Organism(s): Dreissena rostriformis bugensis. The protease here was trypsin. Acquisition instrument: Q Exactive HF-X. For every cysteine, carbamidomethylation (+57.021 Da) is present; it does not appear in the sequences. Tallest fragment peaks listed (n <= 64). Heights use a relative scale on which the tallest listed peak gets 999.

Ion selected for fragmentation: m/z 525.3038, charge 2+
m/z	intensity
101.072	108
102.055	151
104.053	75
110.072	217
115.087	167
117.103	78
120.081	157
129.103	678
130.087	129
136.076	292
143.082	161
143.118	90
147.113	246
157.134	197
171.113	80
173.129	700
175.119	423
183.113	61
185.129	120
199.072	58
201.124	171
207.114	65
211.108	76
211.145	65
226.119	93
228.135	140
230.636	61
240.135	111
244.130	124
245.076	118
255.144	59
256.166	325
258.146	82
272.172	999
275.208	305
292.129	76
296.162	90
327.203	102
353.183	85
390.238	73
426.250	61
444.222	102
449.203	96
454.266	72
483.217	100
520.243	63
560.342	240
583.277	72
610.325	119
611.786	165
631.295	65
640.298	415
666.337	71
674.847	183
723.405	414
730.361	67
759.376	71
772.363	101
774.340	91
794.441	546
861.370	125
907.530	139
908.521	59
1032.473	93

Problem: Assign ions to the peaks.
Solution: a2 = 115.087, y1-H2O = 129.103, y1-NH3 = 130.087, Imm-Y = 136.076, b2 = 143.082, y1 = 147.113, b3 = 256.166, y2 = 275.208, internal-AYG = 292.129, b4 = 327.203, y3 = 390.238, internal-YGLD = 449.203, y8++ = 454.266, y5 = 560.342, y6 = 723.405, y7 = 794.441, y8 = 907.530

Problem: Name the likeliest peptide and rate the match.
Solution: AAIAYGLDKK
Conf.: secure

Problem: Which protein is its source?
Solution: Uncharacterized protein (DPMN_156142, A0A9D4FP92, Dreissena polymorpha), residues 265 to 274 (other genes whose proteins hold it: 1).

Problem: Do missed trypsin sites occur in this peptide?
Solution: Yes; the enzyme missed 1, after K9.